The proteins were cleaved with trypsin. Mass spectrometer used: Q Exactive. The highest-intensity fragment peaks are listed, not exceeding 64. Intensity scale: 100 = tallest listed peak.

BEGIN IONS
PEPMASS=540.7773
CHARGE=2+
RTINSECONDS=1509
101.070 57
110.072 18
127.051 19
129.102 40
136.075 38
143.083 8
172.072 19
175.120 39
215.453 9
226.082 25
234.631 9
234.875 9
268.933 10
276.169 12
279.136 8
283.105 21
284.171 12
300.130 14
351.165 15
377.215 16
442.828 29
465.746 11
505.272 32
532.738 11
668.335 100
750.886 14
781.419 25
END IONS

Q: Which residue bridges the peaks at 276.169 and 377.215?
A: The gap equals 101.046 and corresponds to threonine (T), which has a residue mass of 101.048.

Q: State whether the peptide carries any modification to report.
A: No.

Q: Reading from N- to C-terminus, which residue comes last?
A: Arginine [R].

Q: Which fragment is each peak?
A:
101.07 → imm. Q
136.08 → imm. Y
172.07 → b2
175.12 → y1
276.17 → y2
283.11 → b3-NH3
300.13 → b3
377.22 → y3
505.27 → y4
668.34 → y5
781.42 → y6

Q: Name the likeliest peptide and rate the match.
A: GNQLYQTTR
Reliability: very strong
Not ruled out: none found

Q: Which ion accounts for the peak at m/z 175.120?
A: The ion at m/z 175.120 is y1, corresponding to the last residue (R), charge 1+.